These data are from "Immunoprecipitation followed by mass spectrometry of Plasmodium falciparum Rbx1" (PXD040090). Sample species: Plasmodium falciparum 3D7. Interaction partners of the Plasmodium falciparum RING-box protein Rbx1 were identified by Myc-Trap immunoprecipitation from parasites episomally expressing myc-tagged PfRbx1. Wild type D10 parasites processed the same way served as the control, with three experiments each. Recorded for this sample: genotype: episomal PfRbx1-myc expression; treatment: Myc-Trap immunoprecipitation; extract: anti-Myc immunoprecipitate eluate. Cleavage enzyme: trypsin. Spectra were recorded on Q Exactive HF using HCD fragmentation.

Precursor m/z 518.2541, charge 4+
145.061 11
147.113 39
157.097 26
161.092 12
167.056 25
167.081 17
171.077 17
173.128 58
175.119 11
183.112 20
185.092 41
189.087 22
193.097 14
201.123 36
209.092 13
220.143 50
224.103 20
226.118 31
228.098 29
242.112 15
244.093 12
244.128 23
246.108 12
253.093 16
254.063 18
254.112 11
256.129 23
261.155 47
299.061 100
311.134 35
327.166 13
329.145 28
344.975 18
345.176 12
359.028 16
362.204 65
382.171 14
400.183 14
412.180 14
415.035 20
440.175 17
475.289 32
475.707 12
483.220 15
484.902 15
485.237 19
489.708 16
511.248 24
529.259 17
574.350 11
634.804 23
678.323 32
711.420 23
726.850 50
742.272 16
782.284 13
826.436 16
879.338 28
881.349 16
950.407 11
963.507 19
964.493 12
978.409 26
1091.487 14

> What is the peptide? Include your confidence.
* VTSGTTAPSSSMHDHVITNK: 99%

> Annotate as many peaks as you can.
y1 147.113
y2 261.155
y3 362.204
y4 475.289
y5 574.350
y6 711.420
y7 826.436
y8 963.507
y11++ 634.804
y12++ 678.323
y13++ 726.850
y13+++ 484.902
b2 201.123
b4 345.176
y2-NH3 244.128
b2-H2O 183.112
b4-H2O 327.166
b6-H2O 529.259
a2 173.128
int. TSG-H2O 228.098
int. TSG 246.108
int. APS 256.129
y13+++ isotope 485.237